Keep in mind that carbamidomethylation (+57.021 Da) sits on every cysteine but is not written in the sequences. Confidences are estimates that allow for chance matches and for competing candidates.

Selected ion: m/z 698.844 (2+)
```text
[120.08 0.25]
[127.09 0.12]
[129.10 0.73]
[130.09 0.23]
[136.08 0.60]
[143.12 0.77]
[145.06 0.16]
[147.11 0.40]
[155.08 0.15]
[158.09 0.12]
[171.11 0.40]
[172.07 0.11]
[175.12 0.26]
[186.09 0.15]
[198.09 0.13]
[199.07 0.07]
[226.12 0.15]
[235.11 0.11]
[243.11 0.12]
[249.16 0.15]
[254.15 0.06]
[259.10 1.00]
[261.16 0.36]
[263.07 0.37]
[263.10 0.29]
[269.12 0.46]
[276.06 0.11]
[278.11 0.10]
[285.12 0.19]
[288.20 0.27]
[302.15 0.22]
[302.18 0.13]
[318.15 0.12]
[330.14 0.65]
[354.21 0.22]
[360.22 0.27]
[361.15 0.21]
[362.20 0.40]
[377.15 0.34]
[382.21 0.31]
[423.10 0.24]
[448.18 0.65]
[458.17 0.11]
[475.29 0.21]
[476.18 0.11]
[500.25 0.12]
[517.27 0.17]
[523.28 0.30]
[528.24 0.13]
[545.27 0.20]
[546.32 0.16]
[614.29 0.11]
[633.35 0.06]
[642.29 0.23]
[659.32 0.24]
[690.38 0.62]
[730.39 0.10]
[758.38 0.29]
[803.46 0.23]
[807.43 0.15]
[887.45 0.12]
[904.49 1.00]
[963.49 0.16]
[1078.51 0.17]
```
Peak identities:
147.11 → y1 +K
360.22 → y3 +NV
523.28 → y4 +Y
807.43 → y7 +GNL
904.49 → y8 +P
145.06 → b2 +SG
259.10 → b3 +N
330.14 → b4 +A
129.10 → y1-H2O
130.09 → y1-NH3
887.45 → y8-NH3
476.18 → b5-NH3
302.15 → a4
243.11 → internal-GNA
269.12 → internal-PGN
382.21 → internal-PGNL
545.27 → internal-PGNLY
136.08 → imm Y
Top hit: SGNAYPGNLYNVK
Match probability: 0.99
Formula: C62H93N17O20
Calculated monoisotopic mass: 1395.6783 Da
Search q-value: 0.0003
Source protein: Photosynthesis system II assembly factor Ycf48/Hcf136-like domain-containing protein (PTTT1_LOCUS40653, A0A8J9SFF9)
Protein positions: 373-385
Taxon: Phaeodactylum tricornutum

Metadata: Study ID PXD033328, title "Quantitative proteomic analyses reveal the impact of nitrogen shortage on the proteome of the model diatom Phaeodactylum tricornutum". The sample material stems from Phaeodactylum tricornutum. Recorded for this sample: strain: Pt1 CCMP2561; material: cells; time: 7 days. Proteolysis was carried out with trypsin. Setup: Q Exactive HF, HCD.